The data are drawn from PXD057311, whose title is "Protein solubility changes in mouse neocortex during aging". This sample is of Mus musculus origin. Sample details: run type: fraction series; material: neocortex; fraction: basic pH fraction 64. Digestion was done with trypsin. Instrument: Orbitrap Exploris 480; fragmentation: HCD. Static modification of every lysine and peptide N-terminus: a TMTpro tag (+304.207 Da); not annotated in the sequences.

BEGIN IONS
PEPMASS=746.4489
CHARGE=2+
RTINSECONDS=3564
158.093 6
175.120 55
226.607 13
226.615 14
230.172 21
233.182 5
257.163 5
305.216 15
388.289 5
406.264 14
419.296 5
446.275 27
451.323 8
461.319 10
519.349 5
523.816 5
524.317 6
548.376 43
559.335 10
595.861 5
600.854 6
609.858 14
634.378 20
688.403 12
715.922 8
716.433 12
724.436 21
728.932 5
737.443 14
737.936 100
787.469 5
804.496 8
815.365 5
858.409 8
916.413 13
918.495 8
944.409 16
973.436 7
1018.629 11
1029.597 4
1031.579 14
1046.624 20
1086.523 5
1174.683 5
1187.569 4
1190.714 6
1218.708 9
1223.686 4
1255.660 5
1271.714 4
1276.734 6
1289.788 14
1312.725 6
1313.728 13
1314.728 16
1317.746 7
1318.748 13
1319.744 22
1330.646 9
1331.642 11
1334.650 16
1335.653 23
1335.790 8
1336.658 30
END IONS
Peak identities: y(1) +R 175.120; y(4) +ATV 446.275; y(6) +LE 688.403; y(8) +TE 918.495; y(9) +L 1031.579; b(1) +R 461.319; b(4) +LTE 804.496; b(6) +LE 1046.624; b(6)^2 523.816; b(7)^2 +A 559.335; b(8) +T 1218.708; b(8)^2 609.858; y(1)-NH3 158.093; y(2)-NH3 257.163; b(4)-NH3 787.469; b(6)-NH3 1029.597; b(8)-H2O^2 600.854; a(6) 1018.629; a(8) 1190.714; p-H2O^2 737.443; p-NH3^2 737.936; tag ion 305.216; b(6)^2 iso1 524.317
Top hit: RLTELEATVR
Assignment confidence: near certain
PTMs: only the fixed ones
Formula: C58[13C]7H115N17[15N]2O20
Theoretical neutral mass: 1490.8741 Da
Mass error: +6.1 ppm
Cleavages seen: 7 of 9
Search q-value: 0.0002
Protein: Dynactin subunit 2 (Dctn2, Q99KJ8)
Residues whose order the peaks leave open: T3-E4, L5-E6